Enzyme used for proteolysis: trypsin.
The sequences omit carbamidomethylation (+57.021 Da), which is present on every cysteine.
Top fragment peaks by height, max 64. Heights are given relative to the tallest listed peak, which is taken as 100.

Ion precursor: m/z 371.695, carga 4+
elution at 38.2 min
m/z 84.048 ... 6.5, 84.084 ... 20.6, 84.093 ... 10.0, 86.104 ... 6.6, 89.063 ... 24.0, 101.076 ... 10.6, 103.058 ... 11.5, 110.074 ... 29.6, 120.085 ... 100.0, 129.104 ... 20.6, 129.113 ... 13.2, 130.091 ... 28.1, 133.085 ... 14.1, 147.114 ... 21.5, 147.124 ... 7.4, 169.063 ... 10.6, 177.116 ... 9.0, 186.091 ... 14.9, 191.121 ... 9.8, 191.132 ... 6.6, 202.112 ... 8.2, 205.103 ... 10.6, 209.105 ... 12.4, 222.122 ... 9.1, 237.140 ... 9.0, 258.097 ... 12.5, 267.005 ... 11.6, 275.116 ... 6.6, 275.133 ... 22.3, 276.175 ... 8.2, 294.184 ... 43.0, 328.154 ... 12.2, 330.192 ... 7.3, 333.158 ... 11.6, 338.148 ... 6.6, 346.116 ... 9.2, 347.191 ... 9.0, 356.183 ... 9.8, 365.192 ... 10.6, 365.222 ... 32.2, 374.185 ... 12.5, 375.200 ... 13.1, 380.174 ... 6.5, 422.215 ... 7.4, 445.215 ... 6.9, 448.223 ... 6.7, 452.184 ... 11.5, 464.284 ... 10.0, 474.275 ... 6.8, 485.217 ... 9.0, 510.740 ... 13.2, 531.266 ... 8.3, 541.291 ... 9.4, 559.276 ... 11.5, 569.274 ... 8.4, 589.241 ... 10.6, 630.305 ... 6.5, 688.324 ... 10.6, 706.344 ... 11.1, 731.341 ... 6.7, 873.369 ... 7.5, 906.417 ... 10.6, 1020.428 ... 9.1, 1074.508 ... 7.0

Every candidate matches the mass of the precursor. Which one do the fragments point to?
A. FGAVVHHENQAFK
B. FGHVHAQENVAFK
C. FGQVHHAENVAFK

(C)
Matched b and y ions by option: 5 for A, 6 for B and 9 for C.

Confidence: confident
Matched peaks: Imm-H (110.07); y(1)-H2O (129.10); y(1) (147.11); y(2)-H2O (276.18); y(2) (294.18); b(3) (333.16); HAE internal (338.15); QVH internal (365.19); y(3) (365.22); GQVH internal (422.22); y(4) (464.28); b(9)^2 (510.74); a(5) (541.29); b(5) (569.27); b(6)-H2O (688.32); b(6) (706.34); b(8) (906.42)